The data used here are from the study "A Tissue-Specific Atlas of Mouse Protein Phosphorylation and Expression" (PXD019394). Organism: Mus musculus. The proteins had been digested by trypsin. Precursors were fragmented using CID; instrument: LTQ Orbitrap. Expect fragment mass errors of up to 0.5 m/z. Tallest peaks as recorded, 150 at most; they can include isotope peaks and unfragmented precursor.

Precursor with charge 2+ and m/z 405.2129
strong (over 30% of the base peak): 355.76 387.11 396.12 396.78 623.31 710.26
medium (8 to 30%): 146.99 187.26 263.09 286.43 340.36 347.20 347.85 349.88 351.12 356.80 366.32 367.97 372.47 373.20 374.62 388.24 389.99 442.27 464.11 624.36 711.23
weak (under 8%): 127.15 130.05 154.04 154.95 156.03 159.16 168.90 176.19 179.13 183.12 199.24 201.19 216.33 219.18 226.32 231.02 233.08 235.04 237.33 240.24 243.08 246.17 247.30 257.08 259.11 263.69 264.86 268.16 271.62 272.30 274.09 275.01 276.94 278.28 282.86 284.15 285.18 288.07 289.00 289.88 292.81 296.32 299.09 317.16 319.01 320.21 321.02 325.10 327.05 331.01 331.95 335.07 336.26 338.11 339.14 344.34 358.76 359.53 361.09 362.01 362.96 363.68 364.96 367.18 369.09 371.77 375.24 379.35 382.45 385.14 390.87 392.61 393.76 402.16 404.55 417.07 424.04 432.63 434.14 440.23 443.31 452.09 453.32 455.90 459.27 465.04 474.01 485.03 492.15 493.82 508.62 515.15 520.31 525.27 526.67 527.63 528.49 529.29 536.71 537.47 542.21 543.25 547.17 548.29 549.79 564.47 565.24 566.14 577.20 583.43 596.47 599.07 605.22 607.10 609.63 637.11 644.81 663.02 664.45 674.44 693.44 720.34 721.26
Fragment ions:
y1: 146.99
y2: 246.17
y4: 442.27
y5: 623.31
y6: 710.26
b2: 187.26
b3: 367.97
y5-H3PO4: 525.27
y5-H3PO4^2: 263.09
b3-H2O: 349.88
precursor-H2O^2: 396.12
y4 iso1: 443.31
y5 iso1: 624.36
y6 iso1: 711.23
Candidates:
1. VST[Phospho]PVVK | 98%
PTMs: phosphorylation on T3; Calculated monoisotopic mass: 808.4096 Da; Precursor mass error: +2.1 ppm; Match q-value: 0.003; Protein match: WW domain-containing adapter protein with coiled-coil (Wac, Q924H7); Order not shown by the fragments: P4-V5